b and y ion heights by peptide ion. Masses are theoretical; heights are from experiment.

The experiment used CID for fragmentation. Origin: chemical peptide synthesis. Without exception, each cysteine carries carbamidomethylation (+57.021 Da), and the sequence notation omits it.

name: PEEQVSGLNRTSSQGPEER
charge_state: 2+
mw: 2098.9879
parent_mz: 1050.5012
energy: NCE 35
data:
  304.162: 10  # y2
  356.145: 9  # b3
  484.204: 30  # b4
  495.728: 3  # y9++
  530.257: 17  # y4
  583.272: 16  # b5
  587.278: 33  # y5
  649.820: 2  # b12++
  670.304: 8  # b6
  687.342: 4  # y12++
  715.853: 22  # y13++
  727.326: 4  # b7
  757.366: 1  # b14++
  759.369: 17  # y14++
  785.876: 4  # b15++
  802.369: 26  # y7
  834.403: 5  # b16++
  840.410: 9  # b8
  872.932: 99  # y16++
  889.401: 31  # y8
  898.924: 8  # b17++
  954.453: 39  # b9
  963.445: 4  # b18++
  990.449: 69  # y9
  1001.975: 19  # y18++
  1110.554: 19  # b10
  1146.550: 5  # y10
  1211.601: 12  # b11
  1298.634: 8  # b12
  1385.666: 17  # b13
  1430.698: 5  # y13
  1513.724: 27  # b14
  1517.730: 1  # y14
  1570.746: 36  # b15
  1796.841: 100  # b17
  1925.884: 56  # b18

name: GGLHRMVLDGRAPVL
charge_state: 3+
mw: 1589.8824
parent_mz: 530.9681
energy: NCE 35
data:
  183.100: 1  # b4++
  228.134: 2  # b3
  231.170: 1  # y2
  261.151: 3  # b5++
  278.184: 1  # y5++
  326.671: 6  # b6++
  328.223: 2  # y3
  364.208: 1  # y7++
  365.193: 2  # b4
  376.205: 50  # b7++
  399.260: 2  # y4
  420.751: 4  # y8++
  432.747: 36  # b8++
  470.285: 3  # y9++
  490.261: 30  # b9++
  555.361: 1  # y5
  596.822: 3  # b11++
  612.383: 16  # y6
  613.856: 17  # y11++
  632.341: 13  # b12++
  652.335: 3  # b6
  680.867: 3  # b13++
  682.385: 58  # y12++
  727.410: 29  # y7
  730.401: 100  # b14++
  738.927: 6  # y13++
  751.403: 6  # b7
  767.438: 3  # y14++
  840.494: 21  # y8
  864.487: 1  # b8
  939.562: 2  # y9
  979.514: 2  # b9
  1070.603: 1  # y10

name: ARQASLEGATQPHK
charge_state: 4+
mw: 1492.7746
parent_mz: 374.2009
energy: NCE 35
data:
  142.589: 1  # y2++
  147.113: 18  # y1
  170.433: 2  # y4+++
  178.606: 2  # b3++
  204.115: 1  # y5+++
  214.124: 9  # b4++
  228.146: 14  # b2
  255.145: 1  # y4++
  257.640: 37  # b5++
  284.172: 30  # y2
  289.815: 10  # y8+++
  305.669: 62  # y5++
  314.182: 39  # b6++
  327.510: 49  # y9+++
  341.188: 28  # y6++
  356.204: 97  # b3
  369.698: 19  # y7++
  380.200: 8  # y11+++
  381.224: 19  # y3
  407.214: 7  # b8++
  422.886: 19  # y12+++
  427.241: 21  # b4
  434.220: 100  # y8++
  442.733: 10  # b9++
  449.897: 10  # b13+++
  474.920: 15  # y13+++
  490.762: 88  # y9++
  493.257: 11  # b10++
  509.283: 7  # y4
  514.273: 28  # b5
  534.278: 37  # y10++
  557.286: 1  # b11++
  569.796: 2  # y11++
  610.331: 15  # y5
  627.357: 12  # b6
  738.389: 2  # y7
  813.421: 1  # b8

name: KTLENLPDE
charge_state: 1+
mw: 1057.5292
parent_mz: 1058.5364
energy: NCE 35
data:
  343.234: 1  # b3
  360.140: 7  # y3
  472.277: 6  # b4
  473.224: 2  # y4
  586.320: 4  # b5
  587.267: 1  # y5
  699.404: 100  # b6
  716.310: 2  # y6
  796.456: 4  # b7
  829.394: 3  # y7
  911.483: 54  # b8
  930.441: 3  # y8

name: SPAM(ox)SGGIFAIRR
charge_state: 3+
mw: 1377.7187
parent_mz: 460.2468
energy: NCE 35
data:
  166.114: 1  # y2++
  175.119: 4  # y1
  185.092: 16  # b2
  222.656: 1  # y3++
  256.129: 11  # b3
  258.174: 1  # y4++
  331.708: 3  # y5++
  388.250: 2  # y6++
  403.165: 9  # b4
  444.304: 4  # y3
  445.272: 27  # y8++
  488.788: 91  # y9++
  490.197: 3  # b5
  515.341: 2  # y4
  547.218: 2  # b6
  562.306: 99  # y10++
  597.824: 100  # y11++
  602.811: 8  # b12++
  604.240: 3  # b7
  646.351: 10  # y12++
  662.410: 1  # y5
  717.324: 2  # b8
  832.515: 1  # y7
  864.392: 1  # b9
  935.429: 1  # b10
  1048.513: 1  # b11